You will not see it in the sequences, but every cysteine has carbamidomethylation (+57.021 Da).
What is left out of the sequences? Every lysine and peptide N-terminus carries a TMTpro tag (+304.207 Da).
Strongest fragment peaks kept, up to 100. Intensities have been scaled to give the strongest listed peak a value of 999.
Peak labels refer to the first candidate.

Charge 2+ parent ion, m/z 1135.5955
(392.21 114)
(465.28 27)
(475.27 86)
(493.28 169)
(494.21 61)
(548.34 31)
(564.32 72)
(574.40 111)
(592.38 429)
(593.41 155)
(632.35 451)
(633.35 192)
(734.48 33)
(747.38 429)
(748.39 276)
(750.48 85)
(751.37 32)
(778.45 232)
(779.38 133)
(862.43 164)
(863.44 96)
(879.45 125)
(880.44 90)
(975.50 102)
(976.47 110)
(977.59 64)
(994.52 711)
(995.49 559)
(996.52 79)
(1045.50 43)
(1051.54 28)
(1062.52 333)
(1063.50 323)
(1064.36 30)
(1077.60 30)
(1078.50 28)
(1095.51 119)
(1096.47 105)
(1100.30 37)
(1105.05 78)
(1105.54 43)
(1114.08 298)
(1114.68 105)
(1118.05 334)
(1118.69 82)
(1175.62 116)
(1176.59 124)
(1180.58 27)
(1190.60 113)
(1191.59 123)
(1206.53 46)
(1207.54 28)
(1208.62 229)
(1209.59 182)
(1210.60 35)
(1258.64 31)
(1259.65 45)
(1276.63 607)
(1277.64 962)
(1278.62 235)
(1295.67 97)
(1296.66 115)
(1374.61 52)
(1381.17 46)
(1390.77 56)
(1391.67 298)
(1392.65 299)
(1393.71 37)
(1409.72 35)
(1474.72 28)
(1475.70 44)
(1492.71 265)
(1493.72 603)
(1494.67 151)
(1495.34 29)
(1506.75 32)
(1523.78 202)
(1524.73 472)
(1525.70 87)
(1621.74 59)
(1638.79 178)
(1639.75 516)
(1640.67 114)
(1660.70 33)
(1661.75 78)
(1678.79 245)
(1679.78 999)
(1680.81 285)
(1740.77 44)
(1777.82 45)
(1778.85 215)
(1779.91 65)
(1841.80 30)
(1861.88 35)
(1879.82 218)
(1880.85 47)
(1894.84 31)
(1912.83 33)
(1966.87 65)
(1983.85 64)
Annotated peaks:
392.21	b1
465.28	a2
475.27	b2-H2O
493.28	b2
494.21	b2 isotope
564.32	a3
574.40	b3-H2O
592.38	b3
593.41	b3 isotope
632.35	y6
633.35	y6 isotope
747.38	y7
750.48	a4
778.45	b4
779.38	b4 isotope
862.43	y8
863.44	y8 isotope
879.45	b5
880.44	b5 isotope
975.50	y9
976.47	b6-H2O
977.59	b6-H2O isotope
994.52	b6
995.49	b6 isotope
1045.50	y10-NH3
1062.52	y10
1077.60	b7-H2O
1095.51	b7
1175.62	y11
1180.58	a8
1190.60	b8-H2O
1191.59	b8-NH3
1208.62	b8
1209.59	b8 isotope
1258.64	y12-H2O
1259.65	y12-NH3
1276.63	y12
1277.64	b9-H2O
1278.62	b9-H2O isotope
1295.67	b9
1374.61	y13-NH3
1390.77	b10-H2O
1391.67	y13
1392.65	y13 isotope
1474.72	y14-H2O
1475.70	y14-NH3
1492.71	y14
1506.75	b11-NH3
1523.78	b11
1621.74	b12-NH3
1638.79	b12
1660.70	y15-H2O
1661.75	y15-NH3
1678.79	y15
1777.82	y16
1861.88	y17-NH3
Candidate sequences:
- STVWTDTLSLDDTTAALR (confidence 0.99)
Modified residues: only the fixed ones
Formula: C92[13C]7H161N23[15N]2O35
Cleavages seen: 12 of 17
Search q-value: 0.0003
Protein match: Peptidase C39-like domain-containing protein (KY5_1182c, A0A291Q361)
Protein positions: 169-186
Order not fixed by the main ion series: T13-R18

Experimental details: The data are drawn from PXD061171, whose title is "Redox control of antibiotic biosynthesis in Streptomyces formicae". This sample is of Streptomyces formicae origin. Sample details: material: whole-cell biomass; medium: SFM agar; time: 5 days growth. The peptides result from digestion with trypsin. Which instrument and fragmentation? Orbitrap Eclipse and CID. The fragment scans are low resolution (about ±0.5 m/z).